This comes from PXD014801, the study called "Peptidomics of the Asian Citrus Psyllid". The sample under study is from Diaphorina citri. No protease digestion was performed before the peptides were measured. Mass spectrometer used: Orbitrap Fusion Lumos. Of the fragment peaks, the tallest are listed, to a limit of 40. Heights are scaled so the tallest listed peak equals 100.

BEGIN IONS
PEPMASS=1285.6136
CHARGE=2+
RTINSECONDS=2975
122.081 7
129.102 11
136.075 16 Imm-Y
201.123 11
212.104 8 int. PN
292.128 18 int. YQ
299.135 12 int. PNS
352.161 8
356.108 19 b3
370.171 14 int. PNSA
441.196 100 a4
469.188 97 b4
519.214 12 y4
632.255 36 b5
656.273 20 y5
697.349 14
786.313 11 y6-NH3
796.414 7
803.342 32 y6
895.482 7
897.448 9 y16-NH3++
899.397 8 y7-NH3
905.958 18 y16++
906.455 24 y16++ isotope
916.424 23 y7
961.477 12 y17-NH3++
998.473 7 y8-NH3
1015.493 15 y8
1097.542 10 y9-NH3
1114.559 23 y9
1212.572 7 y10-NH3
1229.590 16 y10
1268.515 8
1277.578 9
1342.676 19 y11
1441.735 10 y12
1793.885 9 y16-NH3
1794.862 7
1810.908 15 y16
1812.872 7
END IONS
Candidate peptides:
  [Gln->pyro-Glu]-QEDIYQPNSAVLDVVIFHRDDN | high, 99%
Formula: C113H168N30O39
Share of listed intensity explained: 87%
Cleavages seen: 13 of 21
Neutral mass: 2569.213 Da
Order taken from the database: Q1-D3, P7-A10, R19-N22